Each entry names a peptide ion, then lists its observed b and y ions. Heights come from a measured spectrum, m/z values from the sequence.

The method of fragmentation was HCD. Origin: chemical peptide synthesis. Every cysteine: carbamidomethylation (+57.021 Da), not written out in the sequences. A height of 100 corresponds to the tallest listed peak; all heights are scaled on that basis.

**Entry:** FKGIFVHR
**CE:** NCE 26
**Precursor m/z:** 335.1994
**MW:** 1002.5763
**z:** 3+
558.315:100 [y4]
312.178:84 [y2]
411.246:63 [y3]
428.761:54 [y7²⁺]
364.714:46 [y6²⁺]
175.119:41 [y1]
728.420:34 [y6]
279.661:33 [y4²⁺]
446.276:14 [b4]
593.345:14 [b5]
156.593:12 [y2²⁺]
276.171:10 [b2]
671.399:9 [y5]
206.127:5 [y3²⁺]
336.203:5 [y5²⁺]
333.192:4 [b3]
692.413:1 [b6]

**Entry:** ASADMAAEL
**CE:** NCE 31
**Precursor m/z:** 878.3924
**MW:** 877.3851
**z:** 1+
345.140:100 [b4]
547.218:79 [b6]
476.181:68 [b5]
618.255:30 [b7]
159.076:28 [b2]
230.114:15 [b3]
747.298:15 [b8]
261.145:9 [y2]
332.182:9 [y3]

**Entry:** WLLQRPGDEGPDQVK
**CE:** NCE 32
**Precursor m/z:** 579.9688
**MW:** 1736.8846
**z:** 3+
719.868:100 [y13²⁺]
776.410:57 [y14²⁺]
663.326:24 [y12²⁺]
147.113:14 [y1]
300.171:12 [b2]
643.341:7 [y6]
772.384:7 [y7]
599.297:6 [y11²⁺]
1041.485:6 [y10]
246.181:5 [y2]
374.240:5 [y3]
586.320:3 [y5]
796.397:3 [b14²⁺]
293.663:2 [y5²⁺]
521.246:2 [y10²⁺]
682.833:2 [b12²⁺]
489.267:1 [y4]
966.516:1 [b8]

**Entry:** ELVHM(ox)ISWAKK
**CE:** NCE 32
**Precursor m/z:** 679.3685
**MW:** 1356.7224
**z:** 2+
508.771:100 [y8²⁺]
147.113:77 [y1]
243.134:77 [b2]
275.208:54 [y2]
558.305:46 [y9²⁺]
879.476:38 [y7]
619.356:35 [y5]
479.261:31 [b4]
732.440:31 [y6]
1016.535:31 [y8]
346.245:27 [y3]
626.297:23 [b5]
826.413:19 [b7]
1083.529:19 [b9]
739.381:15 [b6]
532.324:12 [y4]
606.316:12 [b10²⁺]
614.847:12 [y10²⁺]
1115.603:12 [y9]

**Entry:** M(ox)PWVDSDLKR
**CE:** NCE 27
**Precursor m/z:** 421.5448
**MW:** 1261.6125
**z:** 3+
208.653:100 [y3²⁺]
309.682:70 [y5²⁺]
416.730:66 [y7²⁺]
558.296:37 [y9²⁺]
303.214:28 [y2]
733.384:27 [y6]
367.196:23 [y6²⁺]
509.769:22 [y8²⁺]
416.298:21 [y3]
832.452:19 [y7]
618.357:18 [y5]
175.119:13 [y1]
531.325:9 [y4]
431.175:7 [b3]
245.095:5 [b2]
266.166:5 [y4²⁺]
645.270:5 [b5]
530.243:4 [b4]
847.329:4 [b7]
1018.532:4 [y8]

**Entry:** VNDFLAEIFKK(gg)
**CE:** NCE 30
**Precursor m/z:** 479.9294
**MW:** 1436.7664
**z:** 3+
849.483:100 [y6]
536.319:91 [y3]
649.403:61 [y4]
778.446:60 [y5]
389.251:45 [y2]
261.156:43 [y1]
329.146:43 [b3]
214.119:39 [b2]
962.567:27 [y7]
476.214:17 [b4]
589.298:15 [b5]
612.835:14 [y9²⁺]
660.335:9 [b6]
789.378:9 [b7]
325.205:5 [y4²⁺]
555.321:5 [y8²⁺]
1109.635:4 [y8]
268.663:2 [y3²⁺]
425.245:2 [y6²⁺]

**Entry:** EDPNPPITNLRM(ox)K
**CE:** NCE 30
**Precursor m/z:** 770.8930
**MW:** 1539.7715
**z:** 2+
543.310:100 [y9²⁺]
648.858:60 [y11²⁺]
1085.614:32 [y9]
988.561:15 [y8]
778.424:6 [y6]
494.784:5 [y8²⁺]
456.173:4 [b4]
600.332:4 [y10²⁺]
245.077:3 [b2]
706.372:3 [y12²⁺]
1199.656:3 [y10]
342.130:2 [b3]
553.225:2 [b5]
677.376:2 [y5]
891.508:2 [y7]
563.333:1 [y4]

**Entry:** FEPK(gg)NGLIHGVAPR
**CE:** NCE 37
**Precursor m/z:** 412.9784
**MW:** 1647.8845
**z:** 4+
499.299:100 [y5]
318.682:43 [y6²⁺]
636.358:42 [y6]
343.209:14 [y3]
442.277:14 [y4]
277.118:12 [b2]
272.172:10 [y2]
749.442:10 [y7]
175.119:8 [y1]
375.224:6 [y7²⁺]
460.277:4 [y9²⁺]
517.299:4 [y10²⁺]
919.547:4 [y9]
1033.590:3 [y10]
638.368:2 [y11²⁺]
458.265:1 [y12³⁺]
862.526:1 [y8]

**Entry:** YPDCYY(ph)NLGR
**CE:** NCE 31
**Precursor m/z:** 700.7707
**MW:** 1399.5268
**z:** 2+
619.239:100 [y9²⁺]
1140.418:38 [y8]
1025.391:19 [y7]
865.360:18 [y6]
702.297:17 [y5]
232.140:10 [y2]
175.119:8 [y1]
1237.471:8 [y9]
376.150:6 [b3]
459.267:6 [y4]
513.199:6 [y7²⁺]
261.123:5 [b2]
536.181:4 [b4]
570.713:4 [y8²⁺]
345.224:3 [y3]

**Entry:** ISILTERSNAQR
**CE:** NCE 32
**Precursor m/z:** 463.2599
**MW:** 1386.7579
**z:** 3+
637.844:100 [y11²⁺]
594.328:50 [y10²⁺]
537.786:43 [y9²⁺]
481.244:23 [y8²⁺]
201.123:11 [b2]
175.119:9 [y1]
366.199:5 [y6²⁺]
430.720:3 [y7²⁺]
575.290:2 [y5]
314.207:1 [b3]

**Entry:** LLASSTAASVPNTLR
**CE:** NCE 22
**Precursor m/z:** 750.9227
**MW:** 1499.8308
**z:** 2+
600.346:100 [y5]
857.484:48 [y8]
786.447:44 [y7]
928.521:26 [y9]
699.415:22 [y6]
227.175:17 [b2]
644.361:15 [b7]
1029.569:15 [y10]
715.398:13 [b8]
637.839:11 [y13²⁺]
298.213:10 [b3]
1116.601:10 [y11]
1203.633:10 [y12]
901.499:9 [b10]
1274.670:9 [y13]
385.245:8 [b4]
573.324:6 [b6]
602.320:6 [y12²⁺]
802.430:6 [b9]
175.119:4 [y1]
472.277:4 [b5]
694.381:3 [y14²⁺]
288.203:2 [y2]
503.294:2 [y4]
389.251:1 [y3]